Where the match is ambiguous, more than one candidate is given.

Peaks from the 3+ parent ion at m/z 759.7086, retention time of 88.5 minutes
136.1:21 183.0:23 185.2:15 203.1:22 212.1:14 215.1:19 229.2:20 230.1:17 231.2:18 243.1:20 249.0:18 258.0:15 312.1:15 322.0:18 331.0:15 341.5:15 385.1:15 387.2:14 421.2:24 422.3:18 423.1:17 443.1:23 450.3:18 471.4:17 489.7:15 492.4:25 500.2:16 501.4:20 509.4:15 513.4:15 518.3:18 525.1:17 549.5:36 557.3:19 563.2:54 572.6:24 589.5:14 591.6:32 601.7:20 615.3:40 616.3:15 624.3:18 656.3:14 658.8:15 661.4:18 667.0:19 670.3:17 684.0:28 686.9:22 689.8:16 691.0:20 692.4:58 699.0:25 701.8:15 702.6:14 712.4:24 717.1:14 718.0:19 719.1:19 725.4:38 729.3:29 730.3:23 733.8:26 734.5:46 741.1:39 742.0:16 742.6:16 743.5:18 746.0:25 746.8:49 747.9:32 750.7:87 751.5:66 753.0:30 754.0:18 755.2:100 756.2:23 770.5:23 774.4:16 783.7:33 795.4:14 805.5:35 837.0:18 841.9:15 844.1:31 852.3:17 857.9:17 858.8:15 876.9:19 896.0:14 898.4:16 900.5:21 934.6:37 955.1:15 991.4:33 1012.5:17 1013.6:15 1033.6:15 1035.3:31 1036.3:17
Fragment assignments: 421.2: y3 +VFR | 492.4: y4 +A | 563.2: y5 +A | 692.4: y6 +E | 805.5: y7 +L | 934.6: y8 +E | 1035.3: y9 +T | 717.1: y13²⁺ | 774.4: y14²⁺ +D | 231.2: b2 +TE | 857.9: b16²⁺ | 712.4: b7-H2O | 203.1: a2 | 1036.3: y9 M+1
Putative peptide: TEPMTGIDPATQTELEAAVFR 0.99
Chemical formula: C98H157N25O35S | Calculated mass: 2276.0995 Da | Backbone bonds with an ion: 10 of 20 | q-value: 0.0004 | Measured neutral mass: 2276.104 Da | Order taken from the database: T1-E2, P3-I7, P9-Q12, V19-R21

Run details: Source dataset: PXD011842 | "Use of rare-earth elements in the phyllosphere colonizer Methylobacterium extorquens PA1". The sample was sourced from Methylorubrum extorquens PA1. The sample: strain: PA1; material: bacterial cells; setting: in planta (Arabidopsis thaliana phyllosphere). Digest: trypsin. Recorded with HCD fragmentation (instrument: Orbitrap Fusion). Fragment m/z values are accurate only to about 0.5.